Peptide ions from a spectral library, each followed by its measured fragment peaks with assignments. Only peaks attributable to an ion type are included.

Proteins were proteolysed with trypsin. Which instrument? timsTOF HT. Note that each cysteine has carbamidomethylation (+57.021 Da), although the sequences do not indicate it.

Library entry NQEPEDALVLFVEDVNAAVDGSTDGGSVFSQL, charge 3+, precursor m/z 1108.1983
{347.193, 13} [y3] {372.155, 11} [b3]
{494.263, 36} [y4] {593.330, 9} [y5]
{737.385, 6} [y7] {784.308, 7} [b7]
{794.409, 20} [y8] {880.367, 5} [b8-NH3]
{897.392, 19} [b8] {909.437, 15} [y9]
{978.437, 5} [b9-H2O] {996.462, 49} [b9]
{1010.473, 7} [y10] {1154.537, 23} [y12]
{1256.608, 6} [b11] {1269.553, 18} [y13]
{1355.683, 8} [b12] {1484.735, 22} [b13]
{1698.814, 18} [b15] {1883.908, 100} [b17]
{1936.925, 9} [b18-H2O] {1954.947, 45} [b18]
{2054.008, 55} [b19] {2066.943, 9} [y21]
{2310.070, 9} [y23-NH3] {2811.282, 9} [b28-H2O]
{2958.387, 9} [b29-H2O]
ID confidence: 0.99

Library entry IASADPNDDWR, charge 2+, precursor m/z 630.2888
{345.139, 7} [internal ASAD] {361.197, 9} [y2]
{458.223, 10} [b5] {564.741, 3} [y10-H2O++]
{573.742, 5} [y10++] {591.255, 9} [y4]
{705.287, 8} [y5] {802.349, 100} [y6]
{917.372, 22} [y7] {988.414, 22} [y8]
{1075.445, 41} [y9] {1146.492, 4} [y10]
ID confidence: 0.99

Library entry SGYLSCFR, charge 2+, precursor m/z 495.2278
{308.125, 9} [b3] {322.189, 3} [y2]
{482.217, 16} [y3] {508.242, 2} [b5]
{569.251, 100} [y4] {664.323, 3} [y5-H2O]
{682.334, 84} [y5] {827.396, 3} [y6-H2O]
{828.379, 2} [y6-NH3] {845.399, 14} [y6]
{884.404, 4} [y7-H2O] {902.415, 8} [y7]
ID confidence: 0.99

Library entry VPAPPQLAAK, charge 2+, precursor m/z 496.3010
{268.168, 4} [b3] {481.280, 1} [internal PQLAA]
{530.327, 2} [y5] {578.328, 5} [internal PPQLAA]
{627.386, 14} [y6] {703.415, 3} [b7]
{724.436, 100} [y7] {795.470, 30} [y8]
{892.526, 64} [y9] {991.596, 27} [p]
ID confidence: 0.99